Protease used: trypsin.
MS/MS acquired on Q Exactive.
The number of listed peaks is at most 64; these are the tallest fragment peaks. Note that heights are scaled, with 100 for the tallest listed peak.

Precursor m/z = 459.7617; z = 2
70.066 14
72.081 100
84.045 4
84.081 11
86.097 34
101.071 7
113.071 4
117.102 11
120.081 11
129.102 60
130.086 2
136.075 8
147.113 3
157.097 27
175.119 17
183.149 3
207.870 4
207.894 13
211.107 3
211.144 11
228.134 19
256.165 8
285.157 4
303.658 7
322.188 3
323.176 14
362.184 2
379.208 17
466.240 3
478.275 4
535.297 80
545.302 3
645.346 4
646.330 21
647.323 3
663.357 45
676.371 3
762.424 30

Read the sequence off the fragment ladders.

Precursor (2+) at m/z 459.7617: neutral mass 917.509 Da.

Start at 19.018 (water plus a proton) and follow the y series from the C-terminus:
y1 175.119: +156.101 = R
y2 322.188: +147.069 = F
y3 379.208: +57.020 = G
y4 478.275: +99.067 = V
y5 535.297: +57.022 = G
y6 663.357: +128.060 = Q
y7 762.424: +99.067 = V
The gap from the last y ion to the whole peptide (MH+) is 156.09, which corresponds to a gap, perhaps R, or G + V

We read the b series from the N-terminus, starting from a proton (1.007):
b ion 157.097: +156.090 = a gap, perhaps R, or G + V
b ion 256.165: +99.068 = V

Result: [156.090]VQGVGFR, incomplete where a mass is shown.

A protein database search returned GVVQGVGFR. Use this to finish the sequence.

156.090 = GV (calculated 156.090)
Whole peptide: calculated 917.508 Da, measured 917.509.

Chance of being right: 0.99
Fragment ions: 72.081: Imm-V, 535.297: y5, 129.102: a2, 663.357: y6, 762.424: y7, 157.097: b2, 646.330: y6-NH3, 228.134: internal VQ, 175.119: y1, 379.208: y3, 120.081: Imm-F, 256.165: b3, 101.071: Imm-Q, 285.157: internal VQG, 84.045: Imm-Q-NH3, 478.275: y4, 322.188: y2, 362.184: y3-NH3